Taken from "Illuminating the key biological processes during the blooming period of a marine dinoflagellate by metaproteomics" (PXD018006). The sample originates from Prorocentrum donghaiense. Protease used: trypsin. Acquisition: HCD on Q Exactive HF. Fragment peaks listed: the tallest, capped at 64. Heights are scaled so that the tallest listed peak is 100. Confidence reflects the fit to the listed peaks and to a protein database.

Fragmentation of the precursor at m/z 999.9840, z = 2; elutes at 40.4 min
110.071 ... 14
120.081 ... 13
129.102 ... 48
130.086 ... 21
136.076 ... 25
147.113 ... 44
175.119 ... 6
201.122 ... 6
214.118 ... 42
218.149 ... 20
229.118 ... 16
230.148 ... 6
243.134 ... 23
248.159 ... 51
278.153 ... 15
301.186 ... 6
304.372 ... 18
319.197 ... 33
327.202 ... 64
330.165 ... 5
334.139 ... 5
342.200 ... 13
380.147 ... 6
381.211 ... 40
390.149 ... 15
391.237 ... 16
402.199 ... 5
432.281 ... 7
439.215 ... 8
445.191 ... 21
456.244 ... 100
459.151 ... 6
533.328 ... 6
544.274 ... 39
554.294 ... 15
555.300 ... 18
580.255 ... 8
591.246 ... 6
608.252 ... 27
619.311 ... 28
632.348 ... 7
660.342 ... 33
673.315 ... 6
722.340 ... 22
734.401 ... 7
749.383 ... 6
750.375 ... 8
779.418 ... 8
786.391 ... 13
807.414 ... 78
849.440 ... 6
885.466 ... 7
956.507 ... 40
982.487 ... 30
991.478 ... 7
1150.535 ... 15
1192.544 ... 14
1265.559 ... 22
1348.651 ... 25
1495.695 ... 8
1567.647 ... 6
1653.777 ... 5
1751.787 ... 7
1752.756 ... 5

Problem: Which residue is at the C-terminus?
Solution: That is lysine (K).

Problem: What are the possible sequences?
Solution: RGEFGIFPMDDNSTLATK [0.99]

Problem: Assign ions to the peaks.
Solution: [(147.11, "y1"), (248.16, "y2"), (319.20, "y3"), (432.28, "y4"), (533.33, "y5"), (734.40, "y7"), (849.44, "y8"), (1192.54, "y11"), (660.34, "b6"), (807.41, "b7"), (1150.54, "b10"), (1265.56, "b11"), (1751.79, "b16"), (129.10, "y1-H2O"), (130.09, "y1-NH3"), (230.15, "y2-H2O"), (301.19, "y3-H2O"), (632.35, "a6"), (779.42, "a7"), (991.48, "prec-NH3^2+"), (334.14, "int(GEF)"), (459.15, "int(PMDD)"), (120.08, "immonium F")]